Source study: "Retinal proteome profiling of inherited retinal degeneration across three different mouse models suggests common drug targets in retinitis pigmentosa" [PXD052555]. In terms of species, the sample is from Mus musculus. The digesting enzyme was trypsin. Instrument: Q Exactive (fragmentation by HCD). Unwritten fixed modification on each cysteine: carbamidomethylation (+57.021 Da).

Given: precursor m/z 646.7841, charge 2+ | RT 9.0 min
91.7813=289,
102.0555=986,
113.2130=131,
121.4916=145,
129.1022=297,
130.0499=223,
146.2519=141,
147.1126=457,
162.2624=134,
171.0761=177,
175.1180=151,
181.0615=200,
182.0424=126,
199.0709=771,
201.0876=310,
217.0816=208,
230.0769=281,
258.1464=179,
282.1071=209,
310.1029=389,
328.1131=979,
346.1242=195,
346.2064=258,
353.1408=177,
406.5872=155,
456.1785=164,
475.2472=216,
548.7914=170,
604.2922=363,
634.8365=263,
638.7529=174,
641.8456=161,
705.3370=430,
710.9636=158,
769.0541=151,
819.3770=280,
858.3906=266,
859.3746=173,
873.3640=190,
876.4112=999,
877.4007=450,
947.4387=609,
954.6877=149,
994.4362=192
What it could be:
  ESEAGNTEEAQK (confidence 0.99)
Intensity explained: 62% | From protein: Protein FAM114A2 (Fam114a2, Q8VE88) | Protein positions: 353-364 | Organism: Mus musculus | Neutral mass: 1291.554 Da | Order not shown by the fragments: E1-S2, A10-Q11
Ions assigned: a1 (102.0555), y1-18 (129.1022), y1 (147.1126), b2-18 (199.0709), int EA (201.0876), b2 (217.0816), y2-17 (258.1464), b3-18 (328.1131), b3 (346.1242), y3 (346.2064), b5-18 (456.1785), y4 (475.2472), y5 (604.2922), y6 (705.3370), y7 (819.3770), y8-18 (858.3906), y8-17 (859.3746), y8 (876.4112), y9 (947.4387)